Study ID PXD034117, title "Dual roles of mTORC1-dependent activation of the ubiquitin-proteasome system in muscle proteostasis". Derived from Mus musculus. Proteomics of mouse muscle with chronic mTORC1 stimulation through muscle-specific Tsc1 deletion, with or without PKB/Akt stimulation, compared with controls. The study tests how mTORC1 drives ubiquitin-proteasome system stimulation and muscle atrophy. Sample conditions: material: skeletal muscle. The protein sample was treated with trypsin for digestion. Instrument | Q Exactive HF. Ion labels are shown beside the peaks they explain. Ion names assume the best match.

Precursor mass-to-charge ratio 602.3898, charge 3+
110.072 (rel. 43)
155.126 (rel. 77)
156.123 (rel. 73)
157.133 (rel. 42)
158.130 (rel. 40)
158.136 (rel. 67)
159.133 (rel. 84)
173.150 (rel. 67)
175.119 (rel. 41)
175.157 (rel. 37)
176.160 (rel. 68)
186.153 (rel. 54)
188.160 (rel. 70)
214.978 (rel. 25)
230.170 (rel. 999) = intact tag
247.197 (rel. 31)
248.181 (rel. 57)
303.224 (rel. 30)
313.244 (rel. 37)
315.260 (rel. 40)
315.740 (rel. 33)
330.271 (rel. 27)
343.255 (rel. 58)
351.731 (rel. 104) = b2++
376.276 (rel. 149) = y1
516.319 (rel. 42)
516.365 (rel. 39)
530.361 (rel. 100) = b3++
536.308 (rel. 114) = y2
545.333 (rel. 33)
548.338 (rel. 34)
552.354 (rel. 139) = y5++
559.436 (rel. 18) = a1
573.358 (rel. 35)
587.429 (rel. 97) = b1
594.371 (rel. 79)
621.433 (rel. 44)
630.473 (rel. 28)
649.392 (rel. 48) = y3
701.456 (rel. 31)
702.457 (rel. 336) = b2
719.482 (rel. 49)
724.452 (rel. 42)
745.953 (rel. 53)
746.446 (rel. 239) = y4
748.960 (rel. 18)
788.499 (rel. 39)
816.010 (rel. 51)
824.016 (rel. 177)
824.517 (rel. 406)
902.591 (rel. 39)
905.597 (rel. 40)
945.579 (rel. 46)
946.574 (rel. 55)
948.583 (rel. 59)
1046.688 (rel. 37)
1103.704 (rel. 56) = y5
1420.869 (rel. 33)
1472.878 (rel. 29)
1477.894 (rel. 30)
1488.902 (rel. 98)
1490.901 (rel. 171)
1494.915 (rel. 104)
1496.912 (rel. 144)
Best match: (tmt)-K(tmt)DK(tmt)PLC(cam)K(tmt) 0.99
Molecular formula: C70[13C]16H149N15[15N]4O19S | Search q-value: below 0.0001 | Neutral mass: 1804.148 Da